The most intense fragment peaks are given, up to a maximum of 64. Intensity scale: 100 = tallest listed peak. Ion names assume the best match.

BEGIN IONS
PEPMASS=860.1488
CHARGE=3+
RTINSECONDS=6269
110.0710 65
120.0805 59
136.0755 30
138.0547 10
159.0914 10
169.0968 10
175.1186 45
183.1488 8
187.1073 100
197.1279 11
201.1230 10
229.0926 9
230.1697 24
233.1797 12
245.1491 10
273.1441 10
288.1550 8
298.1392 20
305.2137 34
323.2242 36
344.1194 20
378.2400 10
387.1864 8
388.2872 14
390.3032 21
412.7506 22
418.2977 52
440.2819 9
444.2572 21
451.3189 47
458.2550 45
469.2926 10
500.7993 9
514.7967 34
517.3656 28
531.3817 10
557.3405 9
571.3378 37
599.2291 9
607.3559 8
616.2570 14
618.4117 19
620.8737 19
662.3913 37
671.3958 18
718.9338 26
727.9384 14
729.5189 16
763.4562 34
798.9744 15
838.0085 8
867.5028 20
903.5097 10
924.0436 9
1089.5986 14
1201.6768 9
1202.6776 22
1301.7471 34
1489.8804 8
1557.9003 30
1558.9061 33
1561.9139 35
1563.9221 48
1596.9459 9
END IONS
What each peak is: y2 = 187.11, y3 = 288.16, b1 = 418.30, b2 = 531.38, b3 = 618.41, b4^2+ = 378.24, b5^2+ = 458.26, b6^2+ = 514.80, b7^2+ = 571.34, b8^2+ = 620.87, b9^2+ = 671.40, b10^2+ = 727.94, b11^2+ = 763.46, b12 = 1596.95, b12^2+ = 798.97, b13^2+ = 867.50, b14^2+ = 924.04, y2-H2O = 169.10, b9-H2O^2+ = 662.39, b10-H2O^2+ = 718.93, a1 = 390.30, LS internal = 201.12, PAE internal = 298.14, imm H = 110.07, imm F = 120.08, whole tag = 305.21
Candidates, best first:
1) (+304.21)-LLSHC(+57.02)LLVTLAAHLPAEFTPA (prob. 0.99)
PTMs: a TMTpro tag on the N-terminus and carbamidomethylation on C5; Formula: C113[13C]7H193N27[15N]2O31S; Matched intensity: 51%; Backbone bonds with an ion: 16 of 20; Precursor neutral mass: 2577.425 Da; Termini: one end was not made by the enzyme; Residues the ladder does not order: P15-F18, P20-A21

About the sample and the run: Biological source: Homo sapiens. The digestion used trypsin. Instrument and fragmentation method: Orbitrap Exploris 480, HCD.